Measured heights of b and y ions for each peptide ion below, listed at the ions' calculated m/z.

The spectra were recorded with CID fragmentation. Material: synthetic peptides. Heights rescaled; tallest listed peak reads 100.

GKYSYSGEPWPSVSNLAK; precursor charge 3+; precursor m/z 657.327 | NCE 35
186.12 1 b2
218.15 1 y2
218.61 1 b4^2+
223.14 1 y4^2+
300.14 1 b5^2+
316.19 1 y6^2+
331.23 1 y3
343.66 1 b6^2+
349.19 1 b3
359.71 2 y7^2+
372.17 1 b7^2+
408.23 100 y8^2+
436.22 2 b4
436.69 2 b8^2+
445.28 2 y4
485.22 3 b9^2+
501.27 3 y9^2+
532.31 7 y5
549.80 48 y10^2+
578.26 46 b10^2+
599.28 8 b5
614.32 4 y11^2+
626.79 10 b11^2+
631.38 9 y6
642.83 5 y12^2+
670.30 3 b12^2+
686.31 5 b6
686.35 5 y13^2+
718.41 13 y7
719.84 9 b13^2+
743.34 3 b7
763.35 2 b14^2+
815.46 97 y8
820.37 1 b15^2+
872.38 34 b8
876.92 2 b16^2+
912.43 3 b17^2+
969.43 3 b9
1001.54 2 y9
1098.59 3 y10
1155.51 40 b10

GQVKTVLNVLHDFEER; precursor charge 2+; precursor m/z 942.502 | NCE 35
285.16 7 b3
304.16 19 y2
413.25 4 b4
433.20 11 y3
470.28 5 b9^2+
514.30 18 b5
580.27 83 y4
595.36 12 b11^2+
613.37 20 b6
636.32 5 y10^2+
695.30 59 y5
726.40 25 b13^2+
726.45 25 b7
790.93 5 b14^2+
800.43 21 y13^2+
832.36 100 y6
840.49 17 b8
849.96 10 y14^2+
855.45 6 b15^2+
945.44 2 y7
1044.51 29 y8
1052.65 20 b10
1158.55 62 y9
1189.71 24 b11
1271.64 50 y10
1304.73 28 b12
1370.71 27 y11
1451.80 6 b13
1471.75 29 y12
1580.84 10 b14
1599.85 5 y13
1709.89 3 b15

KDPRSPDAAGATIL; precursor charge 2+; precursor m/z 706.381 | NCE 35
244.13 16 b2
245.19 2 y2
341.18 1 b3
346.23 1 y3
417.27 1 y4
434.22 1 b8^2+
469.74 1 b9^2+
474.29 1 y5
497.28 2 b4
498.25 2 b10^2+
533.77 6 b11^2+
536.29 1 y11^2+
545.33 1 y6
584.29 42 b12^2+
584.32 42 b5
584.82 42 y12^2+
616.37 4 y7
640.83 72 b13^2+
642.33 3 y13^2+
681.37 1 b6
731.39 1 y8
796.39 10 b7
828.45 2 y9
867.43 3 b8
915.48 1 y10
938.47 5 b9
995.49 1 b10
1066.53 4 b11
1071.58 1 y11
1167.58 1 b12
1168.63 100 y12
1280.66 1 b13
1283.66 3 y13

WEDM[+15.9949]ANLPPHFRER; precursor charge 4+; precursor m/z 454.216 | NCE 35
154.09 1 y3^3+
175.12 3 y1
203.12 1 y4^3+
248.80 1 y5^3+
304.16 1 y2
304.17 1 y4^2+
313.50 23 y7^3+
316.13 3 b2
351.20 4 y8^3+
389.21 7 y9^3+
421.23 26 y6^2+
431.16 5 b3
460.26 1 y3
469.75 100 y7^2+
500.25 5 y12^3+
504.23 1 b12^3+
526.29 26 y8^2+
543.26 7 y13^3+
547.25 1 b13^3+
578.19 6 b4
583.31 9 y9^2+
604.26 1 b10^2+
607.33 4 y4
618.83 1 y10^2+
649.23 3 b5
692.35 1 y11^2+
744.39 1 y5
749.86 1 y12^2+
763.27 28 b6
814.39 1 y13^2+
820.37 1 b13^2+
841.44 1 y6
876.36 2 b7

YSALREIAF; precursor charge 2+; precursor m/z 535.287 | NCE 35
166.09 25 y1
237.12 44 y2
251.10 13 b2
296.17 1 b5^2+
318.18 1 y5^2+
322.14 4 b3
350.21 2 y3
360.69 1 b6^2+
410.24 5 y7^2+
417.23 6 b7^2+
435.22 6 b4
452.75 27 b8^2+
453.76 12 y8^2+
479.25 3 y4
591.32 6 b5
635.35 18 y5
720.37 7 b6
748.44 13 y6
819.47 38 y7
833.45 100 b7
904.49 73 b8
906.50 8 y8

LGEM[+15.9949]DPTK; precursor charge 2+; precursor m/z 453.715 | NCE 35
147.11 4 y1
171.11 10 b2
248.16 3 y2
300.16 4 b3
304.14 1 y5^2+
345.21 100 y3
368.66 5 y6^2+
397.17 7 y7^2+
447.19 8 b4
460.24 5 y4
562.22 79 b5
607.28 18 y5
659.27 1 b6
736.32 31 y6
760.32 6 b7
793.34 61 y7

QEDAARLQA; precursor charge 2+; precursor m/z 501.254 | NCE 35
218.11 20 y2
244.15 1 y4^2+
258.11 20 b2
315.19 3 y6^2+
331.20 39 y3
336.16 1 b6^2+
372.70 16 y7^2+
373.14 16 b3
392.70 39 b7^2+
437.22 1 y8^2+
444.17 9 b4
456.73 100 b8^2+
487.30 81 y4
515.21 4 b5
558.34 77 y5
629.37 21 y6
671.31 12 b6
744.40 60 y7
784.39 29 b7
873.44 7 y8

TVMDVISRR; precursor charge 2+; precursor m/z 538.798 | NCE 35
175.12 24 y1
201.12 30 b2
266.17 3 y4^2+
315.71 100 y5^2+
331.22 2 y2
332.16 2 b3
373.22 9 y6^2+
418.25 12 y3
438.74 27 y7^2+
447.19 11 b4
451.74 4 b8^2+
488.27 13 y8^2+
531.34 8 y4
546.26 2 b5
630.40 13 y5
659.34 3 b6
745.43 5 y6
746.38 2 b7
876.47 6 y7
902.48 21 b8
975.54 1 y8

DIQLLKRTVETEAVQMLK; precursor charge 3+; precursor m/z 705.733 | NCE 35
229.12 11 b2
260.15 7 y4^2+
260.20 7 y2
345.20 2 y6^2+
356.22 4 b6^2+
357.18 28 b3
391.24 8 y3
409.73 2 y7^2+
434.27 4 b7^2+
460.25 2 y8^2+
470.26 23 b4
519.30 10 y4
524.77 4 y9^2+
534.33 10 b9^2+
574.30 7 y10^2+
583.34 16 b5
598.85 19 b10^2+
618.36 25 y5
649.38 13 b11^2+
689.40 40 y6
711.44 9 b6
749.42 29 b13^2+
766.93 60 y13^2+
798.95 19 b14^2+
818.44 20 y7
823.47 81 y14^2+
862.98 50 b15^2+
867.54 10 b7
880.01 100 y15^2+
919.49 49 y8
928.50 25 b16^2+
944.04 82 y16^2+
968.59 9 b8
985.04 14 b17^2+
1000.58 4 y17^2+
1048.53 22 y9
1067.66 4 b9
1147.60 5 y10
1196.70 4 b10
1248.65 4 y11
1297.75 1 b11
1404.75 1 y12
1426.79 1 b12
1497.83 1 b13
1532.85 1 y13
1596.90 1 b14
1645.93 1 y14

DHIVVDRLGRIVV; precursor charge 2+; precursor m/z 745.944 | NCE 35
217.15 1 y2
253.09 3 b2
330.24 1 y3
340.17 1 b6^2+
366.18 5 b3
406.78 2 y7^2+
418.22 1 b7^2+
464.29 1 y8^2+
465.25 3 b4
474.77 1 b8^2+
486.34 1 y4
503.28 1 b9^2+
513.82 1 y9^2+
543.36 2 y5
563.36 1 y10^2+
564.31 5 b5
581.33 4 b10^2+
619.90 2 y11^2+
637.87 3 b11^2+
656.45 2 y6
679.34 12 b6
687.40 7 b12^2+
688.43 100 y12^2+
812.55 15 y7
835.44 1 b7
927.57 1 y8
948.53 1 b8
1005.55 1 b9
1026.64 1 y9
1125.71 1 y10
1161.65 1 b10
1238.79 1 y11
1274.73 1 b11
1373.80 1 b12
1375.85 1 y12